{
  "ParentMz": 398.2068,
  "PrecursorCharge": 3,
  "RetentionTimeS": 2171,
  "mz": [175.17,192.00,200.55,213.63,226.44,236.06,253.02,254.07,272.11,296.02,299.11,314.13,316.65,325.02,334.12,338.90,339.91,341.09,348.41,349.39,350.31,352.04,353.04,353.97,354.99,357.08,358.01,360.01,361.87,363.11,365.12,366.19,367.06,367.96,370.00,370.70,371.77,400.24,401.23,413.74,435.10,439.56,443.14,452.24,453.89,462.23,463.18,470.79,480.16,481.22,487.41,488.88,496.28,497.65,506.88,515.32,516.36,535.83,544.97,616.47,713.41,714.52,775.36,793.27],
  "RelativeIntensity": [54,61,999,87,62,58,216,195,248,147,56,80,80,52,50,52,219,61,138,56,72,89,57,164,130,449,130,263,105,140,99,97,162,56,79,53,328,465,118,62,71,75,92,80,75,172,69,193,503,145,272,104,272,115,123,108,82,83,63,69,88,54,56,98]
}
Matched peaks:
y3^2+: 200.55
b2: 253.02
b6^2+: 339.91
y6^2+: 357.08
y9^3+: 360.01
b3: 367.06
b3 13C: 367.96
y3: 400.24
y3 13C: 401.23
y7^2+: 413.74
y8^2+: 470.79
b4: 480.16
b4 13C: 481.22
y4: 515.32
y5: 616.47
y6: 713.41
b7-18: 775.36
b7: 793.27
Likeliest peptide: DHNIPTDPRK - almost certain, 99%
Modifications: none
Formula: C50H81N17O17
Error: -0.9 ppm
Explained intensity: 47%
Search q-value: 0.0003
Protein match: 3-isopropylmalate dehydratase (leu2, O14289)
Residues: 68-77
Protein's organism: Schizosaccharomyces pombe

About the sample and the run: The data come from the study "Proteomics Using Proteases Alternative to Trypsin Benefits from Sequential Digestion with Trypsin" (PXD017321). organism=Schizosaccharomyces pombe OY26. Conditions of this sample: strain: oy26; material: whole cell lysate; extract: in-gel digest with AspN. Protease: Asp-N. Recorded with CID fragmentation (instrument: LTQ Orbitrap Elite). The fragment scans are low resolution (about ±0.5 m/z).